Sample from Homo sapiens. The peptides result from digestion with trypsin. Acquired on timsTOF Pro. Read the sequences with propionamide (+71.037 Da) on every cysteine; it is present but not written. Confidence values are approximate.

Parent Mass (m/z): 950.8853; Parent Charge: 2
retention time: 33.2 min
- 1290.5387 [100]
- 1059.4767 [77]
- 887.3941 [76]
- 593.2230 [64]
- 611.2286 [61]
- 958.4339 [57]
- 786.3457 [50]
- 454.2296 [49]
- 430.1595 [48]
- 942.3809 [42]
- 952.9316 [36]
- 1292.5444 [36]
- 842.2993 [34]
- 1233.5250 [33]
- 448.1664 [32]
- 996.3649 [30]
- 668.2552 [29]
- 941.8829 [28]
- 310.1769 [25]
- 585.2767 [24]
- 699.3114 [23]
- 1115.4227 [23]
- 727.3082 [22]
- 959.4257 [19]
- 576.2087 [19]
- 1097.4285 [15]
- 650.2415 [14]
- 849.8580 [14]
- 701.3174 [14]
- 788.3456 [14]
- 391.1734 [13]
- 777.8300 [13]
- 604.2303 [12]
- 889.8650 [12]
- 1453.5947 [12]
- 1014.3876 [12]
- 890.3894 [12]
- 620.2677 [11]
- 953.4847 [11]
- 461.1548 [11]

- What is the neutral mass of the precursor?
  With 1.00728 as the proton mass, (m/z − 1.00728) × 2 = 1899.756 Da.

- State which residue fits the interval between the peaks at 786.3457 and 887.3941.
  The gap comes to 101.0484. The residue that fits is threonine (T), residue mass 101.0477.

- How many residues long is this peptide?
  Its length is 18 residues.

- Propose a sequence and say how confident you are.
  SDSGTYGCTATSNMGSYK
Certainty: 0.99
Next best: none

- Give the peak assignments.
  y12+ (1290.5387), y10+ (1059.4767), y8+ (887.3941), b6-H2O+ (593.2230), b6+ (611.2286), y9+ (958.4339), y7+ (786.3457), y4+ (454.2296), b5-H2O+ (430.1595), parent-NH3++ (942.3809), b8+ (842.2993), y11+ (1233.5250), b5+ (448.1664), b10-H2O+ (996.3649), b7+ (668.2552), parent-H2O++ (941.8829), y2+ (310.1769), y5+ (585.2767), y6+ (699.3114), b11+ (1115.4227), y13++ (727.3082), b11-H2O+ (1097.4285), b7-H2O+ (650.2415), y16++ (849.8580), y14++ (777.8300), y13+ (1453.5947), b10+ (1014.3876)

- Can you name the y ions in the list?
  y2, y4, y5, y6, y7, y8, y9, y10, y11, y12, y13, y14 and y16.

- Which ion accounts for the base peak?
  m/z 1290.5387 = y12+; the last 12 residues (GCTATSNMGSYK), charge 1+.